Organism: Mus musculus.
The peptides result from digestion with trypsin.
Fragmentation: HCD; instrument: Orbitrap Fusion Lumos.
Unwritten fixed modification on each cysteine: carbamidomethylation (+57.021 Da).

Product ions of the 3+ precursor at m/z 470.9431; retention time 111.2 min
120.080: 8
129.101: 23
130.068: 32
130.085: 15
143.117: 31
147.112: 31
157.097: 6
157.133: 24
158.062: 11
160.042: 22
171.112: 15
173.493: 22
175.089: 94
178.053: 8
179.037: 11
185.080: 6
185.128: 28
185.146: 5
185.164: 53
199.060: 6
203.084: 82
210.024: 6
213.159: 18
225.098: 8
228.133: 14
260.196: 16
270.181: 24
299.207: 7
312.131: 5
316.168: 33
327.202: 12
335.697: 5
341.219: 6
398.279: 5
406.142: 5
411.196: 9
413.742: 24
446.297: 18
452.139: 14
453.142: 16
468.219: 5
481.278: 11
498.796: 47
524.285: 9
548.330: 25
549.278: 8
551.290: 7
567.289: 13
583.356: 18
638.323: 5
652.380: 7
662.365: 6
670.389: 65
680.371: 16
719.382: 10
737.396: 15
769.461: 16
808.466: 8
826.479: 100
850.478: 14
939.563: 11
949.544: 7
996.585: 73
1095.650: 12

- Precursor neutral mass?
  By the relation M = (m/z − 1.00728) × 3, M is 1409.807 Da.

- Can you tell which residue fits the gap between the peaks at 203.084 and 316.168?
  For a gap of 113.084, the match is leucine or isoleucine (L/I), with residue mass 113.084.

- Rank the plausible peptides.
  * MALVGLGVSHSVLK | high

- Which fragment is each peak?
  147.112 = y1; 260.196 = y2; 446.297 = y4; 583.356 = y5; 670.389 = y6; 335.697 = y6^2; 769.461 = y7; 826.479 = y8; 413.742 = y8^2; 939.563 = y9; 996.585 = y10; 498.796 = y10^2; 1095.650 = y11; 548.330 = y11^2; 203.084 = b2; 316.168 = b3; 129.101 = y1-18; 130.085 = y1-17; 652.380 = y6-18; 808.466 = y8-18; 175.089 = a2; 143.117 = int(GL-28); 157.097 = int(VG); 157.133 = int(AL-28); 171.112 = int(GL); 185.128 = int(AL); 185.164 = int(LV-28); 213.159 = int(LV); 225.098 = int(SH); 228.133 = int(GLG); 270.181 = int(LVG); 312.131 = int(SHS); 327.202 = int(VGLG); 341.219 = int(ALVG); 411.196 = int(VSHS)